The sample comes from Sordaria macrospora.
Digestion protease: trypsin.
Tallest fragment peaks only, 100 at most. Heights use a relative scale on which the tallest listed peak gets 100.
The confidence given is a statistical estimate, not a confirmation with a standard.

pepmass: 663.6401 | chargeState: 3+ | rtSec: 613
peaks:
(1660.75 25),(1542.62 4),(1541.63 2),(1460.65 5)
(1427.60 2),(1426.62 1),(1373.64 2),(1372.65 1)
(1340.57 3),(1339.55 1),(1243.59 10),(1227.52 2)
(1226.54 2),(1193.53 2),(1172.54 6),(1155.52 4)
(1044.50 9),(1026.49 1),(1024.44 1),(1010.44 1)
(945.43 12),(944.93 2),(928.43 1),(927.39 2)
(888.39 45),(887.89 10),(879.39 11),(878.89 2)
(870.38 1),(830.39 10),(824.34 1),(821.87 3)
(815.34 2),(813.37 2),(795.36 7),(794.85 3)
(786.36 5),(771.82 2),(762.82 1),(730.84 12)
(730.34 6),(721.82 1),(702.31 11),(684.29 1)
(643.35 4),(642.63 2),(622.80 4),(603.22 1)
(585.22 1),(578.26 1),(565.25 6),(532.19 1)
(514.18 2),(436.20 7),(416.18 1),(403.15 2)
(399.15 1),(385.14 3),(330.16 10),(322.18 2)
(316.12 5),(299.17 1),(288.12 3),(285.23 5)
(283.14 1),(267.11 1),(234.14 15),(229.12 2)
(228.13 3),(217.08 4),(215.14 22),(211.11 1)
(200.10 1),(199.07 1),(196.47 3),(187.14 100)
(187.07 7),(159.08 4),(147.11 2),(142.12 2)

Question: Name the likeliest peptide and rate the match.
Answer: TLDAESEAQVDKHESDSK
Match confidence: confident, 99%

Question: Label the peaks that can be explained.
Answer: 147.11 y1 | 159.08 int(DA-28) | 187.07 int(DA) | 187.14 a2 | 199.07 int(ES-18) | 200.10 int(AQ) | 215.14 b2 | 217.08 int(ES) | 228.13 int(QV) | 229.12 int(LD) | 234.14 y2 | 267.11 int(HE) | 288.12 int(AES) | 299.17 int(AQV) | 330.16 b3 | 403.15 int(DAES) | 436.20 y4 | 565.25 y5 | 578.26 y10-17^2 | 684.29 y6-18 | 702.31 y6 | 721.82 y13-17^2 | 730.34 y13^2 | 786.36 y14-17^2 | 794.85 y14^2 | 813.37 y7-17 | 821.87 y15-17^2 | 830.39 y7 | 878.89 y16-18^2 | 879.39 y16-17^2 | 887.89 y16^2 | 927.39 b9-18 | 945.43 b9 | 1026.49 y9-18 | 1044.50 b10 | 1155.52 y10-17 | 1172.54 y10 | 1243.59 y11 | 1372.65 y12

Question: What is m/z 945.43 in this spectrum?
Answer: m/z 945.43 = b9; the first 9 residues (TLDAESEAQ), charge 1+.

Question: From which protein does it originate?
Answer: Telomeric single stranded DNA binding POT1/Cdc13 domain-containing protein (SMACR_02602, A0A8S9A5N0), residues 860 to 877.

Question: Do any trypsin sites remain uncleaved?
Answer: 1 missed, following K12.